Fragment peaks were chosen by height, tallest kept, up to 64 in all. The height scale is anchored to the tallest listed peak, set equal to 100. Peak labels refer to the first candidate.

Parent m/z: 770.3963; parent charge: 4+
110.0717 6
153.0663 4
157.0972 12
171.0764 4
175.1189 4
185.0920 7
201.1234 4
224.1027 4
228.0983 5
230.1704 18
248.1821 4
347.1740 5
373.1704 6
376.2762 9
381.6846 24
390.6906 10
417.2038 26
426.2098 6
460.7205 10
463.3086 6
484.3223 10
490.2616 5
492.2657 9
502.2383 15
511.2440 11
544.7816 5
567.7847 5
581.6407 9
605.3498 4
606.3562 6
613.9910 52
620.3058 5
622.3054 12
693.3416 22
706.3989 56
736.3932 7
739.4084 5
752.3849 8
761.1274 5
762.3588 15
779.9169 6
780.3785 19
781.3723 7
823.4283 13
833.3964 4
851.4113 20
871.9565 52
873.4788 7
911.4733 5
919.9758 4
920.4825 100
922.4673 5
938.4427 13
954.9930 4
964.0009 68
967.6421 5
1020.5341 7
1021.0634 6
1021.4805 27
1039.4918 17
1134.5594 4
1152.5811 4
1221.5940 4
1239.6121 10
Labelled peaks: 376.2762 [y1]; 463.3086 [y2]; 967.6421 [y4]; 484.3223 [y4++]; 606.3562 [y6++]; 736.3932 [y8++]; 779.9169 [y9++]; 823.4283 [y10++]; 871.9565 [y11++]; 581.6407 [y11+++]; 920.4825 [y12++]; 613.9910 [y12+++]; 964.0009 [y13++]; 1020.5341 [y14++]; 622.3054 [b3]; 693.3416 [b4]; 780.3785 [b5]; 851.4113 [b6]; 938.4427 [b7]; 1039.4918 [b8]; 1152.5811 [b9]; 1239.6121 [b10]; 911.4733 [y12-H2O++]; 954.9930 [y13-H2O++]; 762.3588 [b5-H2O]; 833.3964 [b6-H2O]; 1021.4805 [b8-H2O]; 1134.5594 [b9-H2O]; 1221.5940 [b10-H2O]; 157.0972 [internal SP-CO]; 185.0920 [internal SP]; 201.1234 [internal IS]; 230.1704 [whole tag]
Candidates, best first: {"(tmt)-DYNASASTISPPSSMEEDK(tmt)FSK(tmt)": "secure, 99%"}
Modifications: a TMT 6/10/11-plex tag on the N-terminus, a TMT 6/10/11-plex tag on K19 and a TMT 6/10/11-plex tag on K22 | Calculated monoisotopic mass: 3077.5472 Da | Intensity explained: 67% | Bond coverage: 16 of 21 | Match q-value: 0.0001 | Protein: Microtubule-associated protein 1B (Map1b, P15205) | Position in protein: 1192-1213 | Protein's organism: Rattus norvegicus | Measured neutral mass: 3077.556 Da | Stretches of unproven order: D1-N3, M15-E16, E17-D18, K19-F20

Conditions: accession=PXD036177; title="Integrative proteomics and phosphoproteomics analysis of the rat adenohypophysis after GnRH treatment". Taxon: Rattus norvegicus. Experimental condition: material: adenohypophysis; multiplexed conditions: negative control and GnRH (gonadorelin) treated. Cleavage enzyme: trypsin. Acquired on Q Exactive HF with HCD.